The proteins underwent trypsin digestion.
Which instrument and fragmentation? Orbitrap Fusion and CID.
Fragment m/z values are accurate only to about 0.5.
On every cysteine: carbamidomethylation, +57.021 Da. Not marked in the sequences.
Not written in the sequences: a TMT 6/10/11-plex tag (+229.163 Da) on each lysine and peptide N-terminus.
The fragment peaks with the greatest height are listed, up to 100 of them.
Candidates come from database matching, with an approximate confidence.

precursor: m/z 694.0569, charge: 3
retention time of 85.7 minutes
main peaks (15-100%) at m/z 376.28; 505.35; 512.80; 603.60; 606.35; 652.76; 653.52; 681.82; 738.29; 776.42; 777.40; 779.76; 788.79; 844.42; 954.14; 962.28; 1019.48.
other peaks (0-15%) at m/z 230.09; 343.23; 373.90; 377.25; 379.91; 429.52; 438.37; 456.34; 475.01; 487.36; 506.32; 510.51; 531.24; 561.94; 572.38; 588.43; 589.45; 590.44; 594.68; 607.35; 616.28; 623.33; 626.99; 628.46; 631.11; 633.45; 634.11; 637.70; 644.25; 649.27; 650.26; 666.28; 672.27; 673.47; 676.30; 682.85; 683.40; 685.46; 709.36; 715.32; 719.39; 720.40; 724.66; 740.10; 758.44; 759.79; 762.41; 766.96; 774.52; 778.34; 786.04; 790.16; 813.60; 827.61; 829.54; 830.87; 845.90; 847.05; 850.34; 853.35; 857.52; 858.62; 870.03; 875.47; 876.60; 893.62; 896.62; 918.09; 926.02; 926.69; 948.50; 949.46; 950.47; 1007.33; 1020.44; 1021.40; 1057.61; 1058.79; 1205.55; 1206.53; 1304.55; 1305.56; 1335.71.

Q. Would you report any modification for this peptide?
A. No.

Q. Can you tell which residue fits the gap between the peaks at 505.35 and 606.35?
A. The peaks are 101.00 apart, matching threonine (T) with residue mass 101.05.

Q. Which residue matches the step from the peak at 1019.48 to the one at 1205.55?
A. The gap comes to 186.07. The residue that fits is tryptophan (W), residue mass 186.08.

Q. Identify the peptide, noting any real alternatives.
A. YTEPEVAWVGLTEK
Confidence: 0.99
Lower-ranked matches: none

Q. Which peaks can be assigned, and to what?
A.
* 788.79 = b12++
* 844.42 = y13++
* 738.29 = b11++
* 681.82 = b10++
* 603.60 = b8++
* 505.35 = y2
* 776.42 = y5
* 652.76 = b9++
* 376.28 = y1
* 606.35 = y3
* 777.40 = y5 13C
* 1019.48 = b7
* 758.44 = y5-H2O
* 853.35 = b13++
* 1020.44 = b7 13C
* 607.35 = y3 13C
* 510.51 = b7++
* 506.32 = y2 13C
* 377.25 = y1 13C
* 719.39 = y4
* 875.47 = y6
* 948.50 = b6
* 1205.55 = b8
* 857.52 = y6-H2O
* 949.46 = b6 13C
* 623.33 = b3

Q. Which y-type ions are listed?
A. y1, y2, y3, y4, y5, y6 and y13.

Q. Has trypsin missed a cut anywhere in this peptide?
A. It has none.